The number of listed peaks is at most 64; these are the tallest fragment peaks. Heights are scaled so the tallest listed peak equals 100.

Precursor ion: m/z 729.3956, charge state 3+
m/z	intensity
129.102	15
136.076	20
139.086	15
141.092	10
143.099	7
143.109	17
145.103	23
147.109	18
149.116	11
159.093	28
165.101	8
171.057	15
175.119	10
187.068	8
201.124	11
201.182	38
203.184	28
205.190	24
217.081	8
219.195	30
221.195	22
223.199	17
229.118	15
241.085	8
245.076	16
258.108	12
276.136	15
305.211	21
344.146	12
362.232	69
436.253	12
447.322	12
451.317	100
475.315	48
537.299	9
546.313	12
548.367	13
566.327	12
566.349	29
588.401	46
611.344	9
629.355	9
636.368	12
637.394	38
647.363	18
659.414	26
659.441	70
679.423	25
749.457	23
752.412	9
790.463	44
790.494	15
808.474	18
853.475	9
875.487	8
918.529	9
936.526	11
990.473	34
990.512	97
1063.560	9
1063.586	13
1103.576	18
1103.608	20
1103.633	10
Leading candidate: [iTRAQ8plex]-GPSTLDDLFQELDK[iTRAQ8plex] [0.99]
Bond coverage: 11 of 13
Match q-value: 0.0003
Residues the ladder does not order: P2-S3, L5-D6
Peak annotations: {"451.317": "y1", "990.512": "b7", "362.232": "b1", "790.463": "y4-H2O", "566.349": "y2", "679.423": "y3", "305.211": "intact tag", "647.363": "b4", "808.474": "y4", "1103.576": "b8", "344.146": "internal LDD", "546.313": "b3", "936.526": "y5", "629.355": "b4-H2O", "918.529": "y5-H2O", "875.487": "b6"}

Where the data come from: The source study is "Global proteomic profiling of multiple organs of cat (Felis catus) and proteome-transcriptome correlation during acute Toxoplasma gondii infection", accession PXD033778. Species: Felis catus. Cleavage enzyme: trypsin. Measurements were performed with TripleTOF 5600 as the instrument.